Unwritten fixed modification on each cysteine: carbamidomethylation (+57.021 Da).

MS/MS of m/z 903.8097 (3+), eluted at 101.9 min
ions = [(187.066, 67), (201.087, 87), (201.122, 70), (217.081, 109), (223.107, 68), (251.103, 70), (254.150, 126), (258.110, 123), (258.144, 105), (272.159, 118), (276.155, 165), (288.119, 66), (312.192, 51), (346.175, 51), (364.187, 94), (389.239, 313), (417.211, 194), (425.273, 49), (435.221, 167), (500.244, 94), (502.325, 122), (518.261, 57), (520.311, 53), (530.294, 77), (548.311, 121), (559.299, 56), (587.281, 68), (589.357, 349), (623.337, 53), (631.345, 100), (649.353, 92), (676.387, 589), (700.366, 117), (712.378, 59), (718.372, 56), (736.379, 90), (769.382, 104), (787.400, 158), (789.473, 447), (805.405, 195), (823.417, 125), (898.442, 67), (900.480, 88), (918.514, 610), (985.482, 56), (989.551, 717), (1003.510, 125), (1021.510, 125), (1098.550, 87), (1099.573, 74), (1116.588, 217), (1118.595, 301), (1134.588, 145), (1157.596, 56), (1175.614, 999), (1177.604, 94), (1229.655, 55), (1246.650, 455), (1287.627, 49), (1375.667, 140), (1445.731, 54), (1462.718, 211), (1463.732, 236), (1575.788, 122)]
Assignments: {"internal EA": 201.087, "internal LS": 201.122, "internal SE": 217.081, "internal SY-28": 223.107, "internal SY": 251.103, "b3-18": 254.150, "internal EAG": 258.110, "y2-18": 258.144, "b3": 272.159, "y2": 276.155, "internal SEA": 288.119, "internal PTI": 312.192, "internal LSY-18": 346.175, "internal LSY": 364.187, "y3": 389.239, "b4-18": 417.211, "internal PTIL": 425.273, "b4": 435.221, "y4": 502.325, "a5": 520.311, "b5-18": 530.294, "b5": 548.311, "y5": 589.357, "b6-18": 631.345, "b6": 649.353, "y6": 676.387, "b7-18": 718.372, "b7": 736.379, "y7": 789.473, "b8-18": 805.405, "b8": 823.417, "y8": 918.514, "y9": 989.551, "b10-18": 1003.510, "b10": 1021.510, "b11-18": 1116.588, "y10": 1118.595, "b11": 1134.588, "y11-18": 1157.596, "y11": 1175.614, "b12-18": 1229.655, "y12": 1246.650, "b14-18": 1445.731, "y14": 1462.718, "y14 M+1": 1463.732, "y15": 1575.788}
Peptide matches:
- ALSYLTSSPTILSEAGEAELSSILEK	firm, 99%
Modifications: none
Calculated monoisotopic mass: 2708.4008 Da
Cleavages seen: 20 of 25
Protein: E3 ubiquitin-protein ligase PEP5 (SMACR_04158, A0A8S8ZQ59)
Protein positions: 800-825
Species: Sordaria macrospora
Precursor neutral mass: 2708.407 Da
Specificity: one end was not made by the enzyme

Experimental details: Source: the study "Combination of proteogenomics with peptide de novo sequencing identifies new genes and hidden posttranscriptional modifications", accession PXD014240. Biological source: Sordaria macrospora. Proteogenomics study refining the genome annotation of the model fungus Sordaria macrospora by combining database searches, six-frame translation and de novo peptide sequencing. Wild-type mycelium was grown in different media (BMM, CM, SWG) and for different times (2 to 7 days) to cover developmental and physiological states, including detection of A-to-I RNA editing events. The sample was digested using trypsin.